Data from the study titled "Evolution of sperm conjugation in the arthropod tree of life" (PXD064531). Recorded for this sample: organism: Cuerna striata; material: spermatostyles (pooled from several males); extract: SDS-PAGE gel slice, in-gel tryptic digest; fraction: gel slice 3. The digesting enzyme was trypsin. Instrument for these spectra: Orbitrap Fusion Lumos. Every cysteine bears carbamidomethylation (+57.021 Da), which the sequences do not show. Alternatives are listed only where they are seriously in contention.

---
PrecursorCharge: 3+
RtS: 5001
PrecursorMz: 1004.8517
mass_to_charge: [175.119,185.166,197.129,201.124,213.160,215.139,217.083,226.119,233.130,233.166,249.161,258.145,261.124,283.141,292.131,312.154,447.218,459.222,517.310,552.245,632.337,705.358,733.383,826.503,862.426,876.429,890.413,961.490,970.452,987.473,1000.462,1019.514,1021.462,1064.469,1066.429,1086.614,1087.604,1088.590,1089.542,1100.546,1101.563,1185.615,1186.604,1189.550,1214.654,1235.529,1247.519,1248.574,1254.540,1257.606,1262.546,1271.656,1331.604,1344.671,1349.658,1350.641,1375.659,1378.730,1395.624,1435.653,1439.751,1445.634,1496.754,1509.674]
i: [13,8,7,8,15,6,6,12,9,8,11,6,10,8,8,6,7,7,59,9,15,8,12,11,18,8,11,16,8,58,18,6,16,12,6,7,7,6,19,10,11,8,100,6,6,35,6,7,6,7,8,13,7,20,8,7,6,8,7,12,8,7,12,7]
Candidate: KLVGSIVEPYYQYQSAPGAVETN[Deamidated]SAALR - 0.90
Mods: deamidation on N23 | Theoretical neutral mass: 3011.5240 Da | Share of listed intensity explained: 39% | Observed mass: 3011.533 Da | Order not fixed by the main ion series: K1-E8, P9-Y10, Y11-Q14, S15-A16, G18-A19, S24-L27
Assigned peaks: 175.119: y1 | 226.119: internal-APG | 258.145: internal-GSI | 517.310: y5 | 552.245: internal-PYYQ | 632.337: y6 | 733.383: y7 | 826.503: b8 | 862.426: y8 | 961.490: y9 | 1086.614: b10 | 1089.542: y11 | 1186.604: y12 | 1344.671: y14